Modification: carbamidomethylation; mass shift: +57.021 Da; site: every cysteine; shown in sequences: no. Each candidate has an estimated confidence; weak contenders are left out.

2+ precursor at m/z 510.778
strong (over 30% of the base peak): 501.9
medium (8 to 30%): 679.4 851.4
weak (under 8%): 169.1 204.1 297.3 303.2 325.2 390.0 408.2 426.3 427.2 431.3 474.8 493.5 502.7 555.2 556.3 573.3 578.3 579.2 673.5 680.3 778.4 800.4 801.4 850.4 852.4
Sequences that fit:
1. QNVTFQVGK, high, 99%
Chemical formula: C45H73N13O14; Backbone bonds with an ion: 6 of 8; Measured neutral mass: 1019.541 Da; Order taken from the database: Q1-N2, G8-K9
Peak labels:
501.9,prec-H2O++
679.4,y6
426.3,b4-NH3
578.3,y5
431.3,y4
800.4,b7-NH3
204.1,y2
680.3,y6 isotope
778.4,y7
303.2,y3
325.2,b3-NH3
573.3,b5-NH3
579.2,y5 isotope
427.2,b4-NH3 isotope
801.4,b7-NH3 isotope

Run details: Sample source (organism): Magallana gigas. Gill mitochondria isolated; total proteins separated by 1D PAGE and in-gel trypsin digested (LTQ Orbitrap Classic), or phosphoproteins enriched with Pro-Q Diamond, short 1D PAGE cleanup, in-gel digestion, StageTips; C18 nanoLC, data-dependent CID MS/MS on LTQ Orbitrap Velos. Experimental condition: material: gill mitochondria; extract: phosphoprotein-enriched mitochondrial proteins. Digestion protease: trypsin. MS2 resolution: low (0.5 m/z tolerance).